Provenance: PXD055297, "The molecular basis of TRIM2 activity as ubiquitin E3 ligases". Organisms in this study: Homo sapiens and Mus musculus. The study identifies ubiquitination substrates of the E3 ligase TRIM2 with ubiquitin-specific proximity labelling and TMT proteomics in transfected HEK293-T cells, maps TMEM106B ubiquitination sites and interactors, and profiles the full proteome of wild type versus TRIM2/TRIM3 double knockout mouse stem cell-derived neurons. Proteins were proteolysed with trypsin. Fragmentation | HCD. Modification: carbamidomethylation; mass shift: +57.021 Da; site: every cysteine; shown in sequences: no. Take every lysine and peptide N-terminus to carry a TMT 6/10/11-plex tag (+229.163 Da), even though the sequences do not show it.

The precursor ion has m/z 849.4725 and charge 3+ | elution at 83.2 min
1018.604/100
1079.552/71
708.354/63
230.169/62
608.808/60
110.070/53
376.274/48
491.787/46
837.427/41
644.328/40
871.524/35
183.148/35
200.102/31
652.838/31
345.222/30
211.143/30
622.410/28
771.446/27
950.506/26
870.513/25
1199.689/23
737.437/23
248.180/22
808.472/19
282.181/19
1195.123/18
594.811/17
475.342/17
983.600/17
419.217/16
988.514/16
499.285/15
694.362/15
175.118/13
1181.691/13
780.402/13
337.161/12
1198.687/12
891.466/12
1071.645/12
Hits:
#1 QATSYGIEHAQLPLADFVK [confident]
Modified residues: only the fixed ones
Formula: C111[13C]8H186N26[15N]2O33
Share of listed intensity explained: 66%
Species: Mus musculus
Residues whose order the peaks leave open: Q1-Y5, P13-L14
Peaks accounted for:
y1: 376.274
y2: 475.342
y3: 622.410
y4: 737.437
y5: 808.472
y7: 1018.604
b5: 780.402
b6: 837.427
b7: 950.506
b8: 1079.552
b9^2: 608.808
b10^2: 644.328
b11^2: 708.354
internal LP-28: 183.148
internal AQ: 200.102
internal LP: 211.143
internal PLA: 282.181
internal HAQ: 337.161
imm(H): 110.070
cleaved tag: 230.169